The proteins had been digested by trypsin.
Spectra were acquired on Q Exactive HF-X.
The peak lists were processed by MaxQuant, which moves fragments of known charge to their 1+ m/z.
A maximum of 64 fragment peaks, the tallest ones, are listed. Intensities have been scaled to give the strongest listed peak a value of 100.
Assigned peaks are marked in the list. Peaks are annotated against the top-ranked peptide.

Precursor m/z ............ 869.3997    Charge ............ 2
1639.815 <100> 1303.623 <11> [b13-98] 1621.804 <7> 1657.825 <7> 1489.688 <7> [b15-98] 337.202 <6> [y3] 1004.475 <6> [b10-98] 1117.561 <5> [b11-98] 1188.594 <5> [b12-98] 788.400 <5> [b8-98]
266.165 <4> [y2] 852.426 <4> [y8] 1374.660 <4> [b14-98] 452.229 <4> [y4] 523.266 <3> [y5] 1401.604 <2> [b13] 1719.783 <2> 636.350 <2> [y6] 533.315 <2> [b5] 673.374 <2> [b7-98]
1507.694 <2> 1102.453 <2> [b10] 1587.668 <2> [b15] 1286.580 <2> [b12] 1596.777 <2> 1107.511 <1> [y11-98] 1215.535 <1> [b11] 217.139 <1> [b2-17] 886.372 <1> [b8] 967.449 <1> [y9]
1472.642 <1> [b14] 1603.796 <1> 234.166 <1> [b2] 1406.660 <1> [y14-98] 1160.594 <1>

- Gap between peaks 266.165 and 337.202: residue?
  The separation is 71.037, consistent with alanine (A) at residue mass 71.037.

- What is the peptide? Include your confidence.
  AR[Label:13C(6)]LGEAS[Phospho]DSELADADK[Label:2H(4)] (confidence 0.99)

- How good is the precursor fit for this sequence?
  That is an error of -0.8 ppm, since the calculated m/z is 869.4004.

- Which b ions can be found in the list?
  b2, b5, b8, b10, b11, b12, b13, b14 and b15.

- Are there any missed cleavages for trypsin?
  None present.

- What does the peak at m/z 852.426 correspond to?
  m/z 852.426 is labelled y8, which refers to the last 8 residues (SELADADK), charge 1+.